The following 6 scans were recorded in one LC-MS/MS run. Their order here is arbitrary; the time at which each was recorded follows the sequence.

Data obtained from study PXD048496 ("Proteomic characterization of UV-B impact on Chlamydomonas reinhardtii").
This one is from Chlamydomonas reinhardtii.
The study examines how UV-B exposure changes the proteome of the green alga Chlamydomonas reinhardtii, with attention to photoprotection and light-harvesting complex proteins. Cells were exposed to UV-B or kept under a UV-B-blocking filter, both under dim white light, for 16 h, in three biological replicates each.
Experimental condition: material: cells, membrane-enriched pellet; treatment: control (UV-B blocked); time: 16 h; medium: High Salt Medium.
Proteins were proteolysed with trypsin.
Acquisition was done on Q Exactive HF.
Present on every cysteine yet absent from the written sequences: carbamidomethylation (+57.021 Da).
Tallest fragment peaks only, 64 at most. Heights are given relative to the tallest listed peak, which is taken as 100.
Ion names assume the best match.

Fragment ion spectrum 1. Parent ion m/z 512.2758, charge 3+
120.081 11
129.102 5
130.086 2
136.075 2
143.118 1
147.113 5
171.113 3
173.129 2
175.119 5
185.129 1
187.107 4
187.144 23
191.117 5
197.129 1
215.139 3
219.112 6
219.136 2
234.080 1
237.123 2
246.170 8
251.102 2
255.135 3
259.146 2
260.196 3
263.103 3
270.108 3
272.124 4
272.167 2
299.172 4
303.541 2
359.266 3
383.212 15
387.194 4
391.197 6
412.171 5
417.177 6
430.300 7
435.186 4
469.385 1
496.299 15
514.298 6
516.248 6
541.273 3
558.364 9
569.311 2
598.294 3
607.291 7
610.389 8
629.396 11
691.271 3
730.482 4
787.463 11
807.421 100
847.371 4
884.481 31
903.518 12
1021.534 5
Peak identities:
120.081 imm(F)
129.102 y1-H2O
130.086 y1-NH3
147.113 y1
191.117 a2
219.112 b2
260.196 y2
272.124 int VDG
299.172 int QAV
359.266 y3
417.177 b4-H2O
430.300 y4
435.186 b4
516.248 b5-H2O
558.364 y5
629.396 y6
787.463 y8
884.481 y9-H2O
Candidates, best first:
- FAESVVDGTAQAVLK, very high, 99%
RT (min): 47.0

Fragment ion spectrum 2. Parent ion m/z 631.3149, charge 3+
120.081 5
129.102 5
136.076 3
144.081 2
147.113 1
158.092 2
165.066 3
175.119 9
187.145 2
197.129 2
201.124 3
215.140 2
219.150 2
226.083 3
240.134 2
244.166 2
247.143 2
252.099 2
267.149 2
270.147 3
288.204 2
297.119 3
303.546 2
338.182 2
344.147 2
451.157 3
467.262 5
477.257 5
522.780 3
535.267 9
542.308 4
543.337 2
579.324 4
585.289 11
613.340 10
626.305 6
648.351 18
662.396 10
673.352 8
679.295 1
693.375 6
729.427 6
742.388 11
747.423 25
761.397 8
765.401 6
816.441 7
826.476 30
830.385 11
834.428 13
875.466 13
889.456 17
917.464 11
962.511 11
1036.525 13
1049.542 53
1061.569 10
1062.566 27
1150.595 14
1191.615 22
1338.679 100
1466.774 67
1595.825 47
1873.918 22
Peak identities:
120.081 imm(F)
158.092 y1-NH3
175.119 y1
226.083 b2
288.204 y2
297.119 b3
467.262 y7++
522.780 y8-H2O++
662.396 y5
1062.566 y8
1191.615 y9
1338.679 y10
1466.774 y11
1595.825 y12
Candidates, best first:
- [Gln->pyro-Glu]-QNAEKFEERDFQVLR, very high, 99%
RT (min): 37.9

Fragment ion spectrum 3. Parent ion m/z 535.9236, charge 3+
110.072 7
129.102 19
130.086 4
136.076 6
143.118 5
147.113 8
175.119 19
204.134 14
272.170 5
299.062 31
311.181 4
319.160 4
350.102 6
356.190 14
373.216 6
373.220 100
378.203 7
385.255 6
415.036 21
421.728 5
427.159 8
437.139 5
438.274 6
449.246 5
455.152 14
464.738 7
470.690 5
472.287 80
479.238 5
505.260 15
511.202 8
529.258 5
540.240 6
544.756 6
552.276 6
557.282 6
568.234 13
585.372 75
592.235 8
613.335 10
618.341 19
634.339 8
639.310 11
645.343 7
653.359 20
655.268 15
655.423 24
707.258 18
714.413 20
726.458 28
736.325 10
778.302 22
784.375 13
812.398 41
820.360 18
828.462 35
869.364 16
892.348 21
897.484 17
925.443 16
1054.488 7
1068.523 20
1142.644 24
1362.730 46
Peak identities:
175.119 y1
350.102 b3
356.190 y3-NH3
373.220 y3
472.287 y4
511.202 b9++
585.372 y5
592.235 b5
714.413 y6
778.302 b7
828.462 y7
892.348 b8
Candidates, best first:
- SDM[Oxidation]KNDANELVPTR, very high, 99%
RT (min): 13.2

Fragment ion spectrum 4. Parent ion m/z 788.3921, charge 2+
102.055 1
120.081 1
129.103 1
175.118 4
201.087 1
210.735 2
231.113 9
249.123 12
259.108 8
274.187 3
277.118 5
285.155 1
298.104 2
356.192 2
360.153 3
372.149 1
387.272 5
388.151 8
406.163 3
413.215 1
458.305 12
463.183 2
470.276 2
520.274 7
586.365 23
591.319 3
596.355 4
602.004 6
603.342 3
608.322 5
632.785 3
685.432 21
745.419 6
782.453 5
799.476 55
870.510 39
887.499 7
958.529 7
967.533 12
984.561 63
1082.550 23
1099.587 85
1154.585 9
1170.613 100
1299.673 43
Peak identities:
102.055 a1
120.081 imm(F)
175.118 y1
201.087 int EA
249.123 a2
259.108 b2-H2O
274.187 y2
277.118 b2
285.155 int ANV
372.149 int ADNA
387.272 y3
388.151 b3-H2O
406.163 b3
413.215 int ANVQ
458.305 y4
463.183 int FEAD
586.365 y5
685.432 y6
782.453 y7-NH3
799.476 y7
870.510 y8
967.533 y9-NH3
984.561 y9
1082.550 y10-NH3
1099.587 y10
1170.613 y11
1299.673 y12
Candidates, best first:
- EFEADNANVQALVR, very high, 99%
RT (min): 38.5

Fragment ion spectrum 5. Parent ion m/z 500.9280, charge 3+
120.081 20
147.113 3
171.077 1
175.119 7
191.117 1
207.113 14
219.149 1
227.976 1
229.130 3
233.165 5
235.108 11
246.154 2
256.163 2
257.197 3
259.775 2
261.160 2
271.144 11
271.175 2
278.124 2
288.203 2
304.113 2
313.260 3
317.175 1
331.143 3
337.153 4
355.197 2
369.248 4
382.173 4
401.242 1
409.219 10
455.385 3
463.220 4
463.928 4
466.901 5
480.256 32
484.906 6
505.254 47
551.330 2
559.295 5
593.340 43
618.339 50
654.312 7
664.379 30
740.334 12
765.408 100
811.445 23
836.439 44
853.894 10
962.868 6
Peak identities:
120.081 imm(F)
175.119 y1
229.130 y2-NH3
246.154 y2
256.163 int ALA
304.113 int TSD
355.197 b4-H2O
409.219 y3
480.256 y4
593.340 y5
664.379 y6
811.445 y7
Candidates, best first:
- LATSDTTFALAYAR, very high, 99%
RT (min): 46.6

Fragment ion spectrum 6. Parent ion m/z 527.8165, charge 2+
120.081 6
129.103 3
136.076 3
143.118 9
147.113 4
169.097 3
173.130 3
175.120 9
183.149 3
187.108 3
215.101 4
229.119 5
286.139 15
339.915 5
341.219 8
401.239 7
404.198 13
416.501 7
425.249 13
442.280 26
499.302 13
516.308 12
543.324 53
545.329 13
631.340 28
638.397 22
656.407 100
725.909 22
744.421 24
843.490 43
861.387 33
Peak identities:
143.118 a2
175.120 y1
229.119 int LD
286.139 b3
425.249 y4-NH3
442.280 y4
499.302 y9++
543.324 y5
638.397 y6-H2O
656.407 y6
Candidates, best first:
- GLDILTPLGR, very high, 99%
RT (min): 61.1